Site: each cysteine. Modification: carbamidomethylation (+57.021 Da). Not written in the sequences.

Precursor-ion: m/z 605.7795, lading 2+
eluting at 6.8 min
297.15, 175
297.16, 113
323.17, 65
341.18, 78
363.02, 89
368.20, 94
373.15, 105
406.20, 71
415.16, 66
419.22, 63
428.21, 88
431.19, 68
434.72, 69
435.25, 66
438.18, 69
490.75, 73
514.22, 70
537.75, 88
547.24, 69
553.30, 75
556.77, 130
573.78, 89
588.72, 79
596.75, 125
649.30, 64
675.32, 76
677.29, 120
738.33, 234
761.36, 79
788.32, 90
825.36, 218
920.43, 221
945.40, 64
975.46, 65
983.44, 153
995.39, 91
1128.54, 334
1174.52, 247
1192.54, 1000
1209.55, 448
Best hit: QVSASM(ox)GQVCK, highly likely, 90%
PTMs: oxidation on M6
Calculated monoisotopic mass: 1209.5482 Da
Intensity explained: 24%
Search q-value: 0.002
Protein's organism: Saccharomyces cerevisiae
Order taken from the database: Q1-V2, S3-A4, M6-G7, Q8-K11
Ion assignments: 738.33 is y6, 825.36 is y7, 297.15 is b3-H2O, 983.44 is y9, 677.29 is b7, 368.20 is b4-H2O, 788.32 is b8-NH3, 573.78 is p-CH4SO^2+, 761.36 is y7-CH4SO, 649.30 is a7

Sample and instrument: Biological source: Saccharomyces cerevisiae. Sample conditions: strain: BY4741; material: isolated vacuoles; genotype: wild type; time: stationary phase. The peptides result from digestion with trypsin. Instrument = timsTOF Pro.